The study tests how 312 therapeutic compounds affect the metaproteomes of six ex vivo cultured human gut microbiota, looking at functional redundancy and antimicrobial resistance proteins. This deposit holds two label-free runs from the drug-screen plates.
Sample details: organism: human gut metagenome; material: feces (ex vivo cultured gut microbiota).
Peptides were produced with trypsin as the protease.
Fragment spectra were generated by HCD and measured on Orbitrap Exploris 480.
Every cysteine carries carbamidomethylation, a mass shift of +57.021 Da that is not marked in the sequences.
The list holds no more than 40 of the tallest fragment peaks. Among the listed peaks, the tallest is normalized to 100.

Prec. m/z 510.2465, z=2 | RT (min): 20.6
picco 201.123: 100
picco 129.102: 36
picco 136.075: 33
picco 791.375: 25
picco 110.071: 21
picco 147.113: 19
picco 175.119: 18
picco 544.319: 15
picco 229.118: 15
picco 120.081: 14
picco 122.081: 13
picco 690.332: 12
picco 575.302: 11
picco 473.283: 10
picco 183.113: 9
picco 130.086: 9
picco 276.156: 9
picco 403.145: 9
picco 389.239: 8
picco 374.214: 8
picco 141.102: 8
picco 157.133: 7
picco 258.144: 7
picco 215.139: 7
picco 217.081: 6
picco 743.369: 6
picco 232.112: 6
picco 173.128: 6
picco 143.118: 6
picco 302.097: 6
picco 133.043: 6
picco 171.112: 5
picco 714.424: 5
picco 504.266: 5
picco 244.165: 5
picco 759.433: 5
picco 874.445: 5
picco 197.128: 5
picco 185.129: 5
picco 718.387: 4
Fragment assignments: y1 at 147.11 | y2 at 276.16 | y3 at 389.24 | y4 at 504.27 | y5 at 575.30 | y6 at 690.33 | y7 at 791.38 | b2 at 229.12 | y1-H2O at 129.10 | y1-NH3 at 130.09 | y2-H2O at 258.14 | a2 at 201.12 | int(LT-H2O) at 197.13 | int(LT) at 215.14 | int(TD) at 217.08 | int(DAD) at 302.10 | int(TDAD) at 403.15
Proposed peptides:
  DLTDADLEK (99%)
Mods: none
Chemical formula: C42H70N10O19
Mass error: -3.4 ppm
Share of listed intensity explained: 57%
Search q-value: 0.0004
Neutral mass: 1018.478 Da